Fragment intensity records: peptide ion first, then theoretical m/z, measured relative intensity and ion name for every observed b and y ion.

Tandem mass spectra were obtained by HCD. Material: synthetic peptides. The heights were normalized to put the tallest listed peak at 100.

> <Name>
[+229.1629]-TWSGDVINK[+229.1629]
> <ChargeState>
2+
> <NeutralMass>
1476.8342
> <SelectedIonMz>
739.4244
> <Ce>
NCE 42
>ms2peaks
331.218/100% [b1]
376.276/53% [y1]
490.319/55% [y2]
517.297/19% [b2]
574.319/1% [y8²⁺]
603.403/24% [y3]
604.329/12% [b3]
661.351/6% [b4]
702.471/19% [y4]
776.378/94% [b5]
817.498/3% [y5]
874.520/6% [y6]
875.446/20% [b6]
961.552/9% [y7]
988.530/6% [b7]
1102.573/3% [b8]
1147.631/4% [y8]
//

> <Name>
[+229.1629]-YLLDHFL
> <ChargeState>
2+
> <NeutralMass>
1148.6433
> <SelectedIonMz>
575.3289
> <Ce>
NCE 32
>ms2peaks
279.170/10% [y2]
393.234/2% [b1]
416.229/4% [y3]
436.247/54% [b5²⁺]
506.318/6% [b2]
509.782/9% [b6²⁺]
619.402/7% [b3]
734.429/100% [b4]
871.488/19% [b5]
//

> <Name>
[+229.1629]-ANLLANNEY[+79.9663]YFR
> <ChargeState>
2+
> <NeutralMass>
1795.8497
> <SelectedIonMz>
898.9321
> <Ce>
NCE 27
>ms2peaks
175.119/71% [y1]
301.207/60% [b1]
322.187/18% [y2]
415.250/45% [b2]
485.251/14% [y3]
528.334/81% [b3]
641.418/100% [b4]
712.456/54% [b5]
728.280/40% [y4]
826.498/27% [b6]
857.323/9% [y5]
940.541/14% [b7]
971.366/22% [y6]
1069.584/32% [b8]
1085.409/38% [y7]
1156.446/65% [y8]
1269.530/34% [y9]
1312.614/17% [b9]
1382.614/12% [y10]
1475.677/11% [b10]
1496.657/25% [y11]
1622.745/21% [b11]
//

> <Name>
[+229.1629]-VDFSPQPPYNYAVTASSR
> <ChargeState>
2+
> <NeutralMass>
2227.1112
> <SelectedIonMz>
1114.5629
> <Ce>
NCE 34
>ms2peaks
175.119/10% [y1]
329.239/27% [b1]
349.183/6% [y3]
420.220/7% [y4]
444.266/100% [b2]
521.268/13% [y5]
591.334/45% [b3]
620.336/4% [y6]
663.328/23% [y12²⁺]
678.366/91% [b4]
691.373/7% [y7]
854.437/6% [y8]
903.477/95% [b6]
968.480/8% [y9]
1000.530/3% [b7]
1131.543/3% [y10]
1228.596/16% [y11]
1260.646/4% [b9]
1325.648/95% [y12]
1374.689/3% [b10]
1453.707/5% [y13]
1550.760/55% [y14]
1637.792/15% [y15]
1784.860/12% [y16]
1899.887/5% [y17]
//

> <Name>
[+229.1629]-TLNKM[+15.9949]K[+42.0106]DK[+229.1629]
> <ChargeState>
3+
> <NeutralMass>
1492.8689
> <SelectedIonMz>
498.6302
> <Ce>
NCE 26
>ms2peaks
331.208/8% [y3²⁺]
343.724/25% [b4²⁺]
376.276/39% [y1]
404.725/40% [y4²⁺]
417.241/13% [b5²⁺]
491.303/100% [y2]
502.294/27% [b6²⁺]
559.807/9% [b7²⁺]
661.408/38% [y3]
686.440/14% [b4]
808.444/15% [y4]
833.475/3% [b5]
//

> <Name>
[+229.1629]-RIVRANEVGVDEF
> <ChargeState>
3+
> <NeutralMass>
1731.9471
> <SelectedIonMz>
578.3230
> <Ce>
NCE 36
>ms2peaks
166.086/32% [y1]
377.766/1% [b4²⁺]
386.271/2% [b1]
470.306/2% [b6²⁺]
534.827/13% [b7²⁺]
584.362/4% [b8²⁺]
612.872/38% [b9²⁺]
662.407/14% [b10²⁺]
719.920/100% [b11²⁺]
784.441/14% [b12²⁺]
//